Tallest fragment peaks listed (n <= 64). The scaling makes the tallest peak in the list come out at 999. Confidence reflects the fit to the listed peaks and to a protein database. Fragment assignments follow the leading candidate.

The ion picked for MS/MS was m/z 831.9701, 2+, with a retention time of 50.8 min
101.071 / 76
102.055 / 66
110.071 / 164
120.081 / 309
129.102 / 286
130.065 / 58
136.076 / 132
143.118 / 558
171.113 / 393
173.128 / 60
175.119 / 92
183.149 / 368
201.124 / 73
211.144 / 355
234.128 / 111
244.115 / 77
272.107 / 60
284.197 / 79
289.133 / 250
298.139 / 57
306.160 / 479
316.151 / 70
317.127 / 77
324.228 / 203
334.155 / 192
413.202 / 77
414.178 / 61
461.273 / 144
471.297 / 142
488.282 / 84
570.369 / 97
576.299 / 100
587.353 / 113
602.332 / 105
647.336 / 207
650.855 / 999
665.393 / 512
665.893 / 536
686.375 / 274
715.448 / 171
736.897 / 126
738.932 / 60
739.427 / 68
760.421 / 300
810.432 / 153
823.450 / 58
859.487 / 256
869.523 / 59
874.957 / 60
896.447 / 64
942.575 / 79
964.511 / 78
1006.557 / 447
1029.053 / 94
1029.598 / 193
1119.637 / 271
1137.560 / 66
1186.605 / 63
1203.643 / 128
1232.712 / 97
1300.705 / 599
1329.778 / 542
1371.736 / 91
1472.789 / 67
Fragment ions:
461.27	y4
576.30	y5
647.34	y6
760.42	y7
859.49	y8
1006.56	y9
1119.64	y10
1329.78	y12
665.39	y12(2+)
738.93	y13(2+)
334.16	b2
129.10	y1-H2O
413.20	b3-H2O
306.16	a2
823.45	p-NH3(2+)
284.20	int(VLA)
324.23	int(PLL)
471.30	int(FPLL)
570.37	int(PLLFV)
102.06	immonium E
120.08	immonium F
665.89	y12(2+) iso1
739.43	y13(2+) iso1
Likeliest peptide: WFPLLFVLADGKEK (confidence 99%)
Chemical formula: C83H123N17O19 | Precursor error: +4.5 ppm | Bonds covered: 9 of 13 | Protein: Transcriptional regulator, MarR family with acetyltransferase activity (Amuc_0834, B2UQD2) | Protein's organism: Akkermansia muciniphila | Precursor neutral mass: 1661.926 Da | Order not fixed by the main ion series: P3-L4, G11-K14

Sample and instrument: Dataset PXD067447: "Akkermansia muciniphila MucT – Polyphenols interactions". Sample source (organism): Akkermansia muciniphila ATCC BAA-835. Experimental condition: strain: MucT (ATCC BAA-835); material: cells; medium: basal medium; treatment: vehicle control; time: 21 h. The proteins had been digested by trypsin. Instrument: Orbitrap Exploris 480, HCD.